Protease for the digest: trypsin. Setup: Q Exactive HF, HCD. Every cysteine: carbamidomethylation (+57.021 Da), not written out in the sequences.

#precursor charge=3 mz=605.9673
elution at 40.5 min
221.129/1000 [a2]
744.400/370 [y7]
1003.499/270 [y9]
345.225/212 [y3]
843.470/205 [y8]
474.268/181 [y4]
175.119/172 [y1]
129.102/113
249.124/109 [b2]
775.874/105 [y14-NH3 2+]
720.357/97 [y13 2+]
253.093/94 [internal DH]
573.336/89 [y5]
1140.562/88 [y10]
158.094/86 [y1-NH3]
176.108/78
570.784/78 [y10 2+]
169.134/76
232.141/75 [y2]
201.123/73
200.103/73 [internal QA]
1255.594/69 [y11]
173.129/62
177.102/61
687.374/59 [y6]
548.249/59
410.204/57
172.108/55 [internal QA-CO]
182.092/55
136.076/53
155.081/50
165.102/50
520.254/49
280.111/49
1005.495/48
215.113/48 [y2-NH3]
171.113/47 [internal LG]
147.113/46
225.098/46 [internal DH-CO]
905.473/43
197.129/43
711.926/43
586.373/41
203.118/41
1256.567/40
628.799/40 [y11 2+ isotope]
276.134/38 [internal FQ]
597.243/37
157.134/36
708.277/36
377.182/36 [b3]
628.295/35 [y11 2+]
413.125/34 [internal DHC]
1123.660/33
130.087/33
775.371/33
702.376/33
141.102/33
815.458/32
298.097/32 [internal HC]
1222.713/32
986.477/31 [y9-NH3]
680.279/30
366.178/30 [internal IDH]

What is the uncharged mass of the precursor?
Take the m/z, subtract 1.00728, multiply what remains by 3, and you get 1814.880 Da.

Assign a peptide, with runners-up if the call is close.
TFQAIDHCVGNVELGR, 99%

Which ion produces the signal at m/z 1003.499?
The identity of the m/z 1003.499 peak is y9: the last 9 residues (CVGNVELGR), charge 1+.

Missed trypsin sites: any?
No site was missed.

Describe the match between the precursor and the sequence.
The calculated m/z is 605.9651, so the error is +3.7 ppm.

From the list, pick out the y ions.
y1, y2, y3, y4, y5, y6, y7, y8, y9, y10, y11 and y13.